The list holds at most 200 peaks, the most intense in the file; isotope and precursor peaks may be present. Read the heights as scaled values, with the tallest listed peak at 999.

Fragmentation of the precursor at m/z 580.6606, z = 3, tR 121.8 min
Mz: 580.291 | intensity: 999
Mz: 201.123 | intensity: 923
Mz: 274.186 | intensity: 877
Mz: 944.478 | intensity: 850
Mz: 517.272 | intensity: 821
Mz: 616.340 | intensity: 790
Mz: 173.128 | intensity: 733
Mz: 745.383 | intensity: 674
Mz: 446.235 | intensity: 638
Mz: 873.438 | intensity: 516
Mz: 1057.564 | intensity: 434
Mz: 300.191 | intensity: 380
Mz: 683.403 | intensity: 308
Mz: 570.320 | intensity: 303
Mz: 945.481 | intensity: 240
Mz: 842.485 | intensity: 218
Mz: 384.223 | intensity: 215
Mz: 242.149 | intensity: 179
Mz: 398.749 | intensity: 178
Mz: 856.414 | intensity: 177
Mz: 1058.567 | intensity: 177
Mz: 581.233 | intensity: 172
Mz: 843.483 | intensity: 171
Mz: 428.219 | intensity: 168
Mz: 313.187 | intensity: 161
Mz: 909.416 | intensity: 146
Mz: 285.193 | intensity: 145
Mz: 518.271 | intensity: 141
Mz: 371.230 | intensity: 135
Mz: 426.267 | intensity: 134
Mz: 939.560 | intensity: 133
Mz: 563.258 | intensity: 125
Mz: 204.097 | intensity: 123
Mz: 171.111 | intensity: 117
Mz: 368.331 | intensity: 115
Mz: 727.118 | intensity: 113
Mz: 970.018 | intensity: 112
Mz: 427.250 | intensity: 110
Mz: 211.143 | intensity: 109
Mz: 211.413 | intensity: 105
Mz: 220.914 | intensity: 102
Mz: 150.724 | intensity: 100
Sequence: SLVAAAGIIAQEVAGDVR, 99%
Elemental formula: C75H130N22O25
Monoisotopic mass: 1738.9577 Da
Bonds covered: 12 of 17
Species: Arabidopsis thaliana
Peptide ends: one end was not made by the enzyme
Order not shown by the fragments: S1-L2, A5-G7, G15-D16, V17-R18
Fragment matches: y2 at 274.19 | y4 at 446.24 | y5 at 517.27 | y6 at 616.34 | y7 at 745.38 | y8 at 873.44 | y9 at 944.48 | y10 at 1057.56 | b2 at 201.12 | b3 at 300.19 | b4 at 371.23 | b7 at 570.32 | b8 at 683.40 | y8-NH3 at 856.41 | a2 at 173.13 | int VA at 171.11 | int VAA at 242.15 | int IAQ at 313.19 | y5 isotope at 518.27 | y9 isotope at 945.48 | y10 isotope at 1058.57

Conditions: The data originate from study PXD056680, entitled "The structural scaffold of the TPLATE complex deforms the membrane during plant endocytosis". The sample was sourced from Arabidopsis thaliana. Peptides were produced with trypsin as the protease.